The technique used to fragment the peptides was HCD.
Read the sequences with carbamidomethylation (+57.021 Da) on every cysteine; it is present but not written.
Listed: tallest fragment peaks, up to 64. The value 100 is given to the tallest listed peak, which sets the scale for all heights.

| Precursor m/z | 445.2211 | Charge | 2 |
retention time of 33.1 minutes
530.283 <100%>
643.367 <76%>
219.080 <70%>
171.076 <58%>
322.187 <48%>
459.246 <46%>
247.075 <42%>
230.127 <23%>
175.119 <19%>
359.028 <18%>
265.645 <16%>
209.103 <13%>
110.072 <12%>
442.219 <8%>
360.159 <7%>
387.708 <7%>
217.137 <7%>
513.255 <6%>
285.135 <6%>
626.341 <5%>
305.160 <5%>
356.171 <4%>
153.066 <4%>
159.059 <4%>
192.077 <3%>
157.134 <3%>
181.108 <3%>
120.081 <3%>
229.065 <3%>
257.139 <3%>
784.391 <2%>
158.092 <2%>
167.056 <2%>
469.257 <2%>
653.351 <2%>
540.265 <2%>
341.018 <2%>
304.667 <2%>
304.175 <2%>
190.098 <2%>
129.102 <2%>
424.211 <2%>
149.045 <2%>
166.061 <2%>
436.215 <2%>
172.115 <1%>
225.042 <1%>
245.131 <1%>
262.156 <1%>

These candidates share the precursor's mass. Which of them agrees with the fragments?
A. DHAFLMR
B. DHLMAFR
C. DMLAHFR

C

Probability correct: 99%
Labelled peaks: imm. H at 110.072 | imm. F at 120.081 | y1-NH3+ at 158.092 | y1+ at 175.119 | internal-AH-CO at 181.108 | internal-AH at 209.103 | internal-ML-CO at 217.137 | a2+ at 219.080 | b2-H2O+ at 229.065 | internal-ML at 245.131 | b2+ at 247.075 | internal-HF-CO at 257.139 | y4++ at 265.645 | internal-HF at 285.135 | y2-H2O+ at 304.175 | y2-NH3+ at 305.160 | y2+ at 322.187 | internal-AHF at 356.171 | b3+ at 360.159 | y6++ at 387.708 | precursor-H2O++ at 436.215 | y3-NH3+ at 442.219 | y3+ at 459.246 | internal-LAHF at 469.257 | y4-NH3+ at 513.255 | y4+ at 530.283 | y5-NH3+ at 626.341 | y5+ at 643.367